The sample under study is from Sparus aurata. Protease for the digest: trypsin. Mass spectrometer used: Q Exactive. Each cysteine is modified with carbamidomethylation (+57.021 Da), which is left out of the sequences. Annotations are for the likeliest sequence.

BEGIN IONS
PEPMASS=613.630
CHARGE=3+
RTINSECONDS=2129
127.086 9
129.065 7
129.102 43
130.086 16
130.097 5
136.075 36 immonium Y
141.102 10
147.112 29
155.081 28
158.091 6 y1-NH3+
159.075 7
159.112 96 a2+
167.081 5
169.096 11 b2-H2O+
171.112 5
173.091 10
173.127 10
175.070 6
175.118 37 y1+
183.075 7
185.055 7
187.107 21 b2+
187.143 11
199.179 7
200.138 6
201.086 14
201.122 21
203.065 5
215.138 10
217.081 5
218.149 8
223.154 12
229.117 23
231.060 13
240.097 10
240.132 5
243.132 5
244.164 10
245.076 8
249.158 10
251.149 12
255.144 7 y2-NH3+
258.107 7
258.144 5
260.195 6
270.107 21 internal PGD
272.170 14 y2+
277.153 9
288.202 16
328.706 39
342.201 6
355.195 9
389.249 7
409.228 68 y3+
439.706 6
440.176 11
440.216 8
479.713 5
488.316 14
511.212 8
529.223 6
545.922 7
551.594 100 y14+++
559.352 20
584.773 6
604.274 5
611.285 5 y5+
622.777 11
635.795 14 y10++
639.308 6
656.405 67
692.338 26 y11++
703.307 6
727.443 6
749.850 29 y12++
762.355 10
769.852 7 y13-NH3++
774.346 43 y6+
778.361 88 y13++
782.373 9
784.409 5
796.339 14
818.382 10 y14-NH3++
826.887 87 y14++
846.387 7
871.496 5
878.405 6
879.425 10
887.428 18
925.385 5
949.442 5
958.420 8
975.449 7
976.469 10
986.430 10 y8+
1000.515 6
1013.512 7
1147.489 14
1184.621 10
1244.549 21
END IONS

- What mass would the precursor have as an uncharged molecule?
  Using (m/z − 1.00728) × 3, the mass is 1837.868 Da.

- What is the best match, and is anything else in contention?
    SVPGDIQRPDYSDHPR, probability 99%